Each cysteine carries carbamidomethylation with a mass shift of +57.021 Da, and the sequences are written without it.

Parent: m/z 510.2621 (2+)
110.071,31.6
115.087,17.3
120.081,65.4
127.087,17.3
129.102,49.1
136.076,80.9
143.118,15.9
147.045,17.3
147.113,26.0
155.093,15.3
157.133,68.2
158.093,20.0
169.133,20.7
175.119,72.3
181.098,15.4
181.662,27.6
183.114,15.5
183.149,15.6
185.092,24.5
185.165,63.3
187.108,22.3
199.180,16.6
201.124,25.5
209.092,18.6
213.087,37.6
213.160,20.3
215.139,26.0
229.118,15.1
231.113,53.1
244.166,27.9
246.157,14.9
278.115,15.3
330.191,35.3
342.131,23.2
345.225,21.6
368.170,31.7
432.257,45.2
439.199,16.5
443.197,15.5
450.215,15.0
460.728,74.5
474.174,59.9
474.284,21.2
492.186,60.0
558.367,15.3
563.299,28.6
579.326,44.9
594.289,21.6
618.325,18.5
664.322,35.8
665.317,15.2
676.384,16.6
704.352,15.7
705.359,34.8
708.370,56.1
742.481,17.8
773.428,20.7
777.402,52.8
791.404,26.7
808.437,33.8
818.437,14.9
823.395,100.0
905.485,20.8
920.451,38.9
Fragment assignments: 175.119: y1 +R; 432.257: y4 +GLS; 579.326: y5 +F; 708.370: y6 +E; 823.395: y7 +D; 920.451: y8 +P; 460.728: y8²⁺; 158.093: y1-NH3; 169.133: a2; 342.131: internal PDE; 120.081: imm(F)
Peptide candidates: {"VPDEFGLSR": "99%"}
Mods: none; Formula: C45H70N12O15; Calculated monoisotopic mass: 1018.5084 Da; Precursor mass error: +1.3 ppm; Protein match: Conserved protein (Rv3256c, O05899); Order taken from the database: G6-S8

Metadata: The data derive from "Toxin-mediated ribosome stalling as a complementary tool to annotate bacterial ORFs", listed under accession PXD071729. organism=Mycobacterium tuberculosis H37Rv. Enzyme used for proteolysis: trypsin. Instrument | Orbitrap Eclipse.